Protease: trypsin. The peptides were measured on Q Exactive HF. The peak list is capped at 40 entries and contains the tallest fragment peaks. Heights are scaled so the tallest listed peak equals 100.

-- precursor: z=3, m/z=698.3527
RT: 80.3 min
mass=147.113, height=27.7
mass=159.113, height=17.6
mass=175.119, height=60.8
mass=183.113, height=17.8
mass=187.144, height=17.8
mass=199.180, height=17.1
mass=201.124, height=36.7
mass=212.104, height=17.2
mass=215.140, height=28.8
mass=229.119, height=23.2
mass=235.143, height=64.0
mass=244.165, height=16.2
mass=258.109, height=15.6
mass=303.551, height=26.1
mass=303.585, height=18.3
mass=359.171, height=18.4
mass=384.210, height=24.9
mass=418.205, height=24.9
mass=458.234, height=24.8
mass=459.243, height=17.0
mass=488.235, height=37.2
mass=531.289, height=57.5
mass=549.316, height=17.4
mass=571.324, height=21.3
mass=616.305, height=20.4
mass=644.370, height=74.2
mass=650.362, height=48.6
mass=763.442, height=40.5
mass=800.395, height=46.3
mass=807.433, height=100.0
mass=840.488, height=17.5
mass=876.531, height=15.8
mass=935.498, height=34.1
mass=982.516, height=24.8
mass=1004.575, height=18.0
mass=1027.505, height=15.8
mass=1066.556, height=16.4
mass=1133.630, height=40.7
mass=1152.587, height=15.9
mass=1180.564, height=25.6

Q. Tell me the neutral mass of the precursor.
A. Neutral mass = 3 × (m/z − 1.00728) = 2092.036 Da.

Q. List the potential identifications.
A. NPFVINDLNMQYLIQDR
Confidence in the match: very strong, 99%
Alternatives: none in contention

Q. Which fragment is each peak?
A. 807.433 is y6; 644.370 is y5; 175.119 is y1; 531.289 is y4; 800.395 is b7; 201.124 is internal-DL-CO; 935.498 is y7; 1180.564 is y9; 418.205 is y3; 458.234 is b4; 229.119 is internal-DL; 571.324 is b5; 359.171 is b3; 212.104 is b2; 459.243 is y7-H2O^2; 1066.556 is y8; 1027.505 is b9